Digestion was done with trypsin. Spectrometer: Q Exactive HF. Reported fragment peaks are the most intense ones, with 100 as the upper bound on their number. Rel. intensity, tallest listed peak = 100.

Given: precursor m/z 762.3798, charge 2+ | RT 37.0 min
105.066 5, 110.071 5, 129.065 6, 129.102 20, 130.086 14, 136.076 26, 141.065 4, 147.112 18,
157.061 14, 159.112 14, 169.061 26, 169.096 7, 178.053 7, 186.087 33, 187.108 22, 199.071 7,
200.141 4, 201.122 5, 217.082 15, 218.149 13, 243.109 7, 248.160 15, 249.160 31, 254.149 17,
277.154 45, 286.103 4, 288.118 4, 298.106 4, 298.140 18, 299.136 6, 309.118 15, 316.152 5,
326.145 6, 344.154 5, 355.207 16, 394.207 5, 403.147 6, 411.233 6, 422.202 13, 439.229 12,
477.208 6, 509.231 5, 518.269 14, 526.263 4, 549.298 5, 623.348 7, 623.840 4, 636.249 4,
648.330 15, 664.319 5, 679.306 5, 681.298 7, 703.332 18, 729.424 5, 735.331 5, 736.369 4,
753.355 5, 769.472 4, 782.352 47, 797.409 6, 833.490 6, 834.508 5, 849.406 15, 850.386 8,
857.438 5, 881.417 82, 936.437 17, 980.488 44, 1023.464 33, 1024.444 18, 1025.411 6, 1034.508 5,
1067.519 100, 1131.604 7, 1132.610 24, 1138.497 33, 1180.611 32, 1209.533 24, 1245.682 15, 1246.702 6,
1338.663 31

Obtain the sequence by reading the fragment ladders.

From precursor m/z 762.3798 and charge 2+, the neutral mass comes to 1522.745 Da.

y series from the C-terminal end, starting value H2O + H+ (19.018):
y1 147.112: +128.094 = K
y2 218.149: +71.037 = A
y3 355.207: +137.058 = H
y4 518.269: +163.062 = Y
y5 681.298: +163.029 = M(+31.99)
y6 782.352: +101.054 = T
y7 881.417: +99.065 = V
y8 980.488: +99.071 = V
y9 1067.519: +87.031 = S
y10 1180.611: +113.092 = L/I
y12 1338.663: +158.052 = a gap that may be A + S, or G + T (this step gives no order)
Subtracting the last y ion from MH+: 185.09 = a gap that may be A + N, or G + Q (this step gives no order)

b-ion series, N-terminus onward, starting at 1.007 (a proton):
b2 186.087: +185.080 = a gap that may be A + N, or G + Q (this step gives no order)
b3 243.109: +57.022 = G
b4 344.154: +101.045 = T

What the steps support is [185.080]GTLSVVTM(+31.99)YHAK; they leave the rest open. L = Leu or Ile.

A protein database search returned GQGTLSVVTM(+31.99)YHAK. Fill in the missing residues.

Gap 185.080 -> GQ (185.080)
Peptide mass: 1522.745 Da (calculated).

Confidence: 90%
Identified fragments:
110.071 → immonium H
129.102 → y(1)-H2O
130.086 → y(1)-NH3
136.076 → immonium Y
147.112 → y(1)
159.112 → SV-CO internal
169.061 → b(2)-NH3
169.096 → SV-H2O internal
186.087 → b(2)
187.108 → SV internal
200.141 → y(2)-H2O
201.122 → y(2)-NH3
218.149 → y(2)
243.109 → b(3)
326.145 → b(4)-H2O
344.154 → b(4)
355.207 → y(3)
439.229 → b(5)-H2O
518.269 → y(4)
526.263 → b(6)-H2O
681.298 → y(5)
782.352 → y(6)
881.417 → y(7)
980.488 → y(8)
1067.519 → y(9)
1180.611 → y(10)
1338.663 → y(12)